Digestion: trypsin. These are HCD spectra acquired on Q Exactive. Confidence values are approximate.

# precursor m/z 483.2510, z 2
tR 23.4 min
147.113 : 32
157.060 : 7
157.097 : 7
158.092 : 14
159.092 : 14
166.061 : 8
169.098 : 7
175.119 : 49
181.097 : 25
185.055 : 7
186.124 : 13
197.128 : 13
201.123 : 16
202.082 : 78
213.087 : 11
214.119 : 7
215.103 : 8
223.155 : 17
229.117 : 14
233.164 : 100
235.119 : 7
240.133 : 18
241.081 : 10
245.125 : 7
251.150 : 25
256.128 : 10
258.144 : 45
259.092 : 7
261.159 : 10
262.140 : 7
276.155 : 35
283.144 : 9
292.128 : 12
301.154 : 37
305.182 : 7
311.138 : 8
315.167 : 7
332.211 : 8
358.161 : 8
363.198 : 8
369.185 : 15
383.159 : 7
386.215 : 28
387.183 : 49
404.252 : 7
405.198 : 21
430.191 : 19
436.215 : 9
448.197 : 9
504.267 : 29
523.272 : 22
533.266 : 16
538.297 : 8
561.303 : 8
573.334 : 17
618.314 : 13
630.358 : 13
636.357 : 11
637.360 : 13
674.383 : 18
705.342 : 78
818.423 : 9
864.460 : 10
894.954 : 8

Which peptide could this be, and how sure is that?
{"FLSNVEEK": "99%"}

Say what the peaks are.
y1	147.113
y2	276.155
y3	405.198
y4	504.267
y5	618.314
y6	705.342
y7	818.423
b2	261.159
b5	561.303
y2-H2O	258.144
y3-H2O	387.183
a2	233.164
internal LSN	315.167
internal VEE	358.161
internal SNVE	430.191

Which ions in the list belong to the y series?
y1, y2, y3, y4, y5, y6 and y7.

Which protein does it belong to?
Dolichyl-diphosphooligosaccharide--protein glycosyltransferase subunit WBP1 (MMYC01_210262, A0A175VR52), residues 400 to 407.